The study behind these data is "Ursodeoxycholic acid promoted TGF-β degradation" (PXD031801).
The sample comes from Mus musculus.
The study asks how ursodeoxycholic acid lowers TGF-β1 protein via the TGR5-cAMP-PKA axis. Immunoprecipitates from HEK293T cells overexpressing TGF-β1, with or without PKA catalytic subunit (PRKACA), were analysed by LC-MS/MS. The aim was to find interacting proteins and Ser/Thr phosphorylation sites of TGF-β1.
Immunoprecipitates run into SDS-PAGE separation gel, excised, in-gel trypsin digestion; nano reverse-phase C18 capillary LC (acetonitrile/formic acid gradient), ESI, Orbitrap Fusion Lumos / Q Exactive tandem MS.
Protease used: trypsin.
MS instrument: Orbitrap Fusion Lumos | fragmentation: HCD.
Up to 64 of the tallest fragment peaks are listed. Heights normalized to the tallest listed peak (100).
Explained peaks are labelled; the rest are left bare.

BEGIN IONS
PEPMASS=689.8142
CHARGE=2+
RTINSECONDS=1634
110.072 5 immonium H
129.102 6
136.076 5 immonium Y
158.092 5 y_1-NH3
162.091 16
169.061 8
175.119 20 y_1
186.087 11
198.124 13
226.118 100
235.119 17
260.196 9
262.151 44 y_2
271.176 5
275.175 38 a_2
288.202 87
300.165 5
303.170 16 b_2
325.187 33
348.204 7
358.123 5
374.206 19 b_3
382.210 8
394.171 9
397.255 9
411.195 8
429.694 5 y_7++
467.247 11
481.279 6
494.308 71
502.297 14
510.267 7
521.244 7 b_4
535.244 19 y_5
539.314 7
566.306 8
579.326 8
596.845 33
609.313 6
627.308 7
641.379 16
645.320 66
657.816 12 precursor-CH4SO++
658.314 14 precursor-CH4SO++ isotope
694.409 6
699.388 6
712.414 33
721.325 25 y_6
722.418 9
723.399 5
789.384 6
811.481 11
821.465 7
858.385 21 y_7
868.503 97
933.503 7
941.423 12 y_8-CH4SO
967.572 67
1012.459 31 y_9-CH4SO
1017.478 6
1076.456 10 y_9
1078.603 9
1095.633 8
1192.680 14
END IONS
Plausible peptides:
* [Delta:H(2)C(2)]-IYAM[Oxidation]HWGTDSR (prob. 90%)
Monoisotopic mass: 1377.6136 Da | Precursor mass error: +0.2 ppm | Intensity explained: 26% | Backbone bonds with an ion: 7 of 10 | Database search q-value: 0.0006 | Precursor neutral mass: 1377.614 Da